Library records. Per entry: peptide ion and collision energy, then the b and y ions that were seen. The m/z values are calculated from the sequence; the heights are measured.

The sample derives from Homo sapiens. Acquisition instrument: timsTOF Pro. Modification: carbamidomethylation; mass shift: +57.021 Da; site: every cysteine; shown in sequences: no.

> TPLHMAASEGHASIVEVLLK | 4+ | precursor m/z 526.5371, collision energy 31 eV
mz 199.108 intensity 100 b2
mz 260.197 intensity 30 y2
mz 373.281 intensity 73 y3
mz 405.202 intensity 36 b8 2+
mz 449.251 intensity 69 b4
mz 472.349 intensity 13 y4
mz 554.840 intensity 34 y10 2+
mz 566.764 intensity 80 b11 2+
mz 580.291 intensity 49 b5
mz 601.392 intensity 68 y5
mz 602.282 intensity 71 b12 2+
mz 645.798 intensity 100 b13 2+
mz 651.328 intensity 54 b6
mz 691.388 intensity 43 y13 2+
mz 700.460 intensity 51 y6
mz 702.340 intensity 59 b14 2+
mz 722.365 intensity 43 b7
mz 726.906 intensity 59 y14 2+
mz 751.875 intensity 60 b15 2+
mz 762.425 intensity 43 y15 2+
mz 809.397 intensity 27 b8
mz 813.544 intensity 56 y7
mz 827.945 intensity 70 y16 2+
mz 900.576 intensity 27 y8
mz 971.614 intensity 25 y9

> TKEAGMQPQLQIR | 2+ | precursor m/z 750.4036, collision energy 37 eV
mz 230.150 intensity 26 b2
mz 288.203 intensity 20 y2
mz 359.193 intensity 59 b3
mz 416.262 intensity 22 y3
mz 430.230 intensity 24 b4
mz 487.251 intensity 23 b5
mz 529.346 intensity 10 y4
mz 618.292 intensity 28 b6
mz 657.404 intensity 4 y5
mz 746.350 intensity 47 b7
mz 754.457 intensity 100 y6
mz 882.516 intensity 48 y7
mz 1013.556 intensity 7 y8
mz 1070.578 intensity 25 y9
mz 1084.546 intensity 9 b10
mz 1141.615 intensity 21 y10
mz 1212.604 intensity 8 b11
mz 1270.657 intensity 19 y11
mz 1325.688 intensity 14 b12

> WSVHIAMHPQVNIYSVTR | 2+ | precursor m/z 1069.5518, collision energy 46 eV
mz 510.246 intensity 61 b4
mz 623.330 intensity 100 b5
mz 625.330 intensity 11 y5
mz 694.367 intensity 59 b6
mz 825.408 intensity 80 b7
mz 852.457 intensity 30 y7
mz 962.466 intensity 49 b8
mz 1176.637 intensity 40 y10
mz 1313.696 intensity 17 y11
mz 1515.774 intensity 11 y13

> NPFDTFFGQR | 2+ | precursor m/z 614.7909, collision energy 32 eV
mz 212.103 intensity 25 b2
mz 303.178 intensity 6 y2
mz 359.171 intensity 29 b3
mz 360.199 intensity 44 y3
mz 474.198 intensity 33 b4
mz 507.267 intensity 100 y4
mz 575.246 intensity 34 b5
mz 654.336 intensity 67 y5
mz 722.314 intensity 23 b6
mz 755.383 intensity 71 y6
mz 869.383 intensity 8 b7
mz 870.410 intensity 67 y7
mz 926.404 intensity 14 b8
mz 1017.479 intensity 52 y8
mz 1114.532 intensity 13 y9

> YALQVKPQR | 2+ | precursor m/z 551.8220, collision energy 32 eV
mz 348.192 intensity 59 b3
mz 400.230 intensity 88 y3
mz 476.250 intensity 62 b4
mz 528.325 intensity 11 y4
mz 627.394 intensity 100 y5
mz 703.414 intensity 62 b6
mz 755.452 intensity 65 y6
mz 939.573 intensity 11 y8